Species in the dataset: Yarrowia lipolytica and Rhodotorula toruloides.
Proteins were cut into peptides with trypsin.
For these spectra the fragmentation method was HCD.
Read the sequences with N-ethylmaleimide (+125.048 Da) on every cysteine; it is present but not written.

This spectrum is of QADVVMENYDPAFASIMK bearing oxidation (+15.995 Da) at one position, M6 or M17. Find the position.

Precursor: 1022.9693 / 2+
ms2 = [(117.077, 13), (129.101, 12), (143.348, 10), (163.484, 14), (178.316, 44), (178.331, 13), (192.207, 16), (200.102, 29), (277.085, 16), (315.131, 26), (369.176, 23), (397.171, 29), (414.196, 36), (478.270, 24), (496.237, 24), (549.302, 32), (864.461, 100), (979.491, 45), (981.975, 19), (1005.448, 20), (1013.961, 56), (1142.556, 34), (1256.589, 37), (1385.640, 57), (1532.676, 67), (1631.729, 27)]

Modification site M6, peptide QADVVM[+15.9949]ENYDPAFASIMK. The ion evidence from y8 at 864.461, y9 at 979.491 and y12 at 1385.640 matches a modified M6 and not a modification on M17.

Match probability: 0.99
Peak labels:
129.101 → y1-H2O
200.102 → b2
277.085 → internal M[+15.9949]E
315.131 → b3
397.171 → b4-NH3
414.196 → b4
478.270 → y4
496.237 → b5-NH3
549.302 → y5
864.461 → y8
979.491 → y9
1013.961 → parent-H2O++
1142.556 → y10
1256.589 → y11
1385.640 → y12
1532.676 → y13
1631.729 → y14